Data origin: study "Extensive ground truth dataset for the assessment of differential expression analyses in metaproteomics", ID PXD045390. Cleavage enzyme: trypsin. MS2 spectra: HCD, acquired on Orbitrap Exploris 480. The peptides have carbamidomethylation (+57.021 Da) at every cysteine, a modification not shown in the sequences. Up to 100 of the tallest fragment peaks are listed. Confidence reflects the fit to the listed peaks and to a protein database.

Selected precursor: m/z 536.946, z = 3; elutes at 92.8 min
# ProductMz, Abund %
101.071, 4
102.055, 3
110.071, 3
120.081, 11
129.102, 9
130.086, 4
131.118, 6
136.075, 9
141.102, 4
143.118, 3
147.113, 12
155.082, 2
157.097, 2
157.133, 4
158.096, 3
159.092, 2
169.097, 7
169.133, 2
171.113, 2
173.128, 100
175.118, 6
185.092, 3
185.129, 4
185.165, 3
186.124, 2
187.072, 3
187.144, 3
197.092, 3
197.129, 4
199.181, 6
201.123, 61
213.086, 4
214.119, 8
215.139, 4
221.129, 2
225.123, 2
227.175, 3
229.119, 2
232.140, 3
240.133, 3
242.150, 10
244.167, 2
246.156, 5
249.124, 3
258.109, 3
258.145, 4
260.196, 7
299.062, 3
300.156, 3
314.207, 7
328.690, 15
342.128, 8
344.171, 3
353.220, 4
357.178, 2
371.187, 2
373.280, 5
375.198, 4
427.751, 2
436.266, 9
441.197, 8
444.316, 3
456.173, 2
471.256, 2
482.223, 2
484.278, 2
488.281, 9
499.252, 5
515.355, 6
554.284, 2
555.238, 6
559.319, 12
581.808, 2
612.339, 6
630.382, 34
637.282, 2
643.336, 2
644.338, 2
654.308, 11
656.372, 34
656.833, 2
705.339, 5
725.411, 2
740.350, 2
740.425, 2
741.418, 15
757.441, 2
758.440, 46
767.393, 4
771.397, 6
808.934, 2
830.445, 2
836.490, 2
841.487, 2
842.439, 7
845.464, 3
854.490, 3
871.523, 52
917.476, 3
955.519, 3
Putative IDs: {"VNPDEVLADPALEAR": "secure"}
Modifications: none | Calculated monoisotopic mass: 1607.8155 Da | Matched intensity: 19% | Neutral mass: 1607.816 Da | Specificity: one end was not made by the enzyme | Residues whose order the peaks leave open: V1-N2, P3-E5
Annotated peaks:
102.055  Imm-E
175.118  y1
186.124  a2
197.092  b2-NH3
214.119  b2
246.156  y2
328.690  y6++
375.198  y3
471.256  y4-NH3
488.281  y4
555.238  b5
559.319  y5
637.282  b6-NH3
654.308  b6
656.372  y6
767.393  b7
771.397  y7
842.439  y8
955.519  y9